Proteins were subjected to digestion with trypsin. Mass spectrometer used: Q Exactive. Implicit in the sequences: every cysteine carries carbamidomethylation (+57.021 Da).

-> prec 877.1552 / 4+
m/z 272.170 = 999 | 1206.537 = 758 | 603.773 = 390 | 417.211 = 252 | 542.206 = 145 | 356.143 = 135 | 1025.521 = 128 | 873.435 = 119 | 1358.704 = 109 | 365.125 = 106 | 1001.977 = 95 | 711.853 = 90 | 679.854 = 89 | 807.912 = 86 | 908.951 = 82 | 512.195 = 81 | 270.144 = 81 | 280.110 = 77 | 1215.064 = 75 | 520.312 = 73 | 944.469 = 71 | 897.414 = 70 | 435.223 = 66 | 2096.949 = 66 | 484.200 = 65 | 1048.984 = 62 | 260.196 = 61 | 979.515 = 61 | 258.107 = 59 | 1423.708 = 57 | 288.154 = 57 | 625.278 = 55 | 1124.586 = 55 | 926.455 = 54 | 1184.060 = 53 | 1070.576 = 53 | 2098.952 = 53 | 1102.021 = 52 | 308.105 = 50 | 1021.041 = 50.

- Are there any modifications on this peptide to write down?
  Negative.

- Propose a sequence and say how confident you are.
  CFGFITYSTPEEADAAMAANPHVVEGHDVELK 0.99

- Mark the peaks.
  258.107 (internal-ADA); 260.196 (y2); 280.110 (a2); 308.105 (b2); 356.143 (internal-PEE); 365.125 (b3); 484.200 (a4); 512.195 (b4); 542.206 (internal-PEEAD); 625.278 (b5); 679.854 (y12^2+); 807.912 (y15^2+); 873.435 (y16^2+); 908.951 (y17^2+); 926.455 (y8); 944.469 (y18^2+); 1001.977 (y19^2+); 1025.521 (y9); 1102.021 (y21^2+); 1124.586 (y10); 1215.064 (y23^2+); 1358.704 (y12)

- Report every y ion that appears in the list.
  y2, y8, y9, y10, y12, y15, y16, y17, y18, y19, y21 and y23.

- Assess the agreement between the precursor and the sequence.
  Theory gives m/z 877.1564; the error is then -1.4 ppm.

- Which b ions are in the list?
  b2, b3, b4 and b5.